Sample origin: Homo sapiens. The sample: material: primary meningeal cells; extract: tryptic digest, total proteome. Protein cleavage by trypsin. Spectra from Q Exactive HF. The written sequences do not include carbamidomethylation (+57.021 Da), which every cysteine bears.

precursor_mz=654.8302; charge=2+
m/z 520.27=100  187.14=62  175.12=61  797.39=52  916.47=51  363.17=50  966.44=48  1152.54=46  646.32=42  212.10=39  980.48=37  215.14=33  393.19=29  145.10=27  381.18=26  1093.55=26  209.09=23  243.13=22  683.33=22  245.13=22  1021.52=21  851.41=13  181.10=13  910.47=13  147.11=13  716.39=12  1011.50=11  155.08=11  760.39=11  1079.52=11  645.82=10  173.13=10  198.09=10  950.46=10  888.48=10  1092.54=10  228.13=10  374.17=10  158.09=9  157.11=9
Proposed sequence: RMALLMAEMSR
Confidence in the match: 99%
Modifications: none; Molecular formula: C53H97N17O15S3; Calculated mass: 1307.6512 Da; Precursor error: -4.1 ppm; Explained intensity: 32%
Peak assignments:
175.12,y1
916.47,b8
1152.54,y10
646.32,precursor-NH3^2
393.19,y3
245.13,y2-NH3
1021.52,y9
716.39,b6
645.82,precursor-H2O^2
950.46,y8
888.48,a8
158.09,y1-NH3
157.11,y1-H2O